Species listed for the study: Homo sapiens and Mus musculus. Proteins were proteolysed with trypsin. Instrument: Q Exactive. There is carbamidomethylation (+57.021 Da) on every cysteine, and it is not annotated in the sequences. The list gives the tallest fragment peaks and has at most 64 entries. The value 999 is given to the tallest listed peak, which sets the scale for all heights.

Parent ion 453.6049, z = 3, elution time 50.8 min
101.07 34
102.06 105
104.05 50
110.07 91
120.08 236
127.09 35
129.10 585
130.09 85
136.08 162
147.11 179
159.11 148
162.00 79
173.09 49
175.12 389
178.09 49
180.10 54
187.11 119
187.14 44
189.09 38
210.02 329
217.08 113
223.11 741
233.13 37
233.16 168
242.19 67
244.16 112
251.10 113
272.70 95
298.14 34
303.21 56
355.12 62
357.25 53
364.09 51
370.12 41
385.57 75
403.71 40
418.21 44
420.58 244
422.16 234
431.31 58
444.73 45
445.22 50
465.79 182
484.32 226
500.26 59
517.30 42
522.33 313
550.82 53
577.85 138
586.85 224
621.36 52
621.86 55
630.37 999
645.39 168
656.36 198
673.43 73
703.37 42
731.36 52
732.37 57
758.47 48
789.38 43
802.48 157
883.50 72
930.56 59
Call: VSELKEELKKR
Match confidence: 0.99
Modified residues: none
Explained intensity: 40%
Cleavages seen: 10 of 10
Stretches of unproven order: none
Explained peaks:
101.07 34 n/a
102.06 105 immonium E
104.05 50 n/a
110.07 91 n/a
120.08 236 n/a
127.09 35 n/a
129.10 585 n/a
130.09 85 n/a
136.08 162 n/a
147.11 179 n/a
159.11 148 a2
162.00 79 n/a
173.09 49 n/a
175.12 389 y1
178.09 49 n/a
180.10 54 n/a
187.11 119 b2
187.14 44 n/a
189.09 38 n/a
210.02 329 n/a
217.08 113 n/a
223.11 741 n/a
233.13 37 n/a
233.16 168 n/a
242.19 67 n/a
244.16 112 n/a
251.10 113 n/a
272.70 95 y4++
298.14 34 b3-H2O
303.21 56 y2
355.12 62 n/a
357.25 53 n/a
364.09 51 n/a
370.12 41 n/a
385.57 75 n/a
403.71 40 n/a
418.21 44 n/a
420.58 244 y10+++
422.16 234 n/a
431.31 58 y3
444.73 45 n/a
445.22 50 n/a
465.79 182 y7++
484.32 226 n/a
500.26 59 n/a
517.30 42 n/a
522.33 313 y8++
550.82 53 n/a
577.85 138 y9-H2O++
586.85 224 y9++
621.36 52 y10-H2O++
621.86 55 y10-NH3++
630.37 999 y10++
645.39 168 n/a
656.36 198 n/a
673.43 73 y5
703.37 42 n/a
731.36 52 n/a
732.37 57 n/a
758.47 48 n/a
789.38 43 n/a
802.48 157 y6
883.50 72 n/a
930.56 59 y7